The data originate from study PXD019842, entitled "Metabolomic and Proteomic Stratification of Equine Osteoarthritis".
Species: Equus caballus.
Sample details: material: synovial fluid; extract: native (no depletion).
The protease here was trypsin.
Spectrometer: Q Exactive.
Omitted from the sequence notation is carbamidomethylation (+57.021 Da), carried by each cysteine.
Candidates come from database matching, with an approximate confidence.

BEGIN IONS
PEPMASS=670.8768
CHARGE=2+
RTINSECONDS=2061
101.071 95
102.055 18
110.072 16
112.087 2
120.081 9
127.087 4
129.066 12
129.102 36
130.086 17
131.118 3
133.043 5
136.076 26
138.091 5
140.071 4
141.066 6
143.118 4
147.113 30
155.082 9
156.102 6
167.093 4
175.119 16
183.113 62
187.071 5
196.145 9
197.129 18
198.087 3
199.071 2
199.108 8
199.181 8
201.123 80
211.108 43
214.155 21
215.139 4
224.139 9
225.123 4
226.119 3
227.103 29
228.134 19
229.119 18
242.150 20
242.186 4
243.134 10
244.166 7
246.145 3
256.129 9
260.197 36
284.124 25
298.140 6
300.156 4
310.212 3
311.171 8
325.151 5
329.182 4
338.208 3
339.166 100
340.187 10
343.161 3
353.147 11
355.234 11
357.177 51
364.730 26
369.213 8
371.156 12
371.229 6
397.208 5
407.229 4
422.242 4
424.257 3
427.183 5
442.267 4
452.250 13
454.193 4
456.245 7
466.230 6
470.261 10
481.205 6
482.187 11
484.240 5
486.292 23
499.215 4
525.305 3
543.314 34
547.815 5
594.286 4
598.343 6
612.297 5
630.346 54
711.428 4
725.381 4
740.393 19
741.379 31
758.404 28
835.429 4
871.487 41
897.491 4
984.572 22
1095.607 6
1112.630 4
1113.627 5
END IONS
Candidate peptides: {"EVQLIQSGPELK": "confident"}
Formula: C59H101N15O20; Monoisotopic mass: 1339.7347 Da; Measured neutral mass: 1339.739 Da; Stretches of unproven order: E1-V2, P9-E10
Peaks accounted for: b3-H2O at 339.166 | Q immonium at 101.071 | a2 at 201.123 | y6 at 630.346 | b3 at 357.177 | b2-H2O at 211.108 | y8 at 871.487 | y1-H2O at 129.102 | y2 at 260.197 | y5 at 543.314 | y7-NH3 at 741.379 | y1 at 147.113 | int PE at 227.103 | y7 at 758.404 | int GPE at 284.124 | y4 at 486.292 | y9 at 984.572 | int QL-CO at 214.155 | int QL at 242.150 | int VQ at 228.134 | y7-H2O at 740.393 | a1 at 102.055 | b2 at 229.119 | y1-NH3 at 130.086 | b4-H2O at 452.250 | int SGPE at 371.156 | int QLI at 355.234 | int EL at 243.134 | int PEL at 340.187 | b4 at 470.261 | int GP at 155.082 | int PE-CO at 199.108 | y3-H2O at 371.229 | y10-NH3 at 1095.607 | int GPEL at 397.208 | y10 isotope at 1113.627 | y10-H2O++ at 547.815 | y10 at 1112.630 | y2-H2O at 242.186 | a3 at 329.182 | int EL-CO at 215.139 | int EL-H2O at 225.123 | int GP-CO at 127.087 | a4 at 442.267 | y5-H2O at 525.305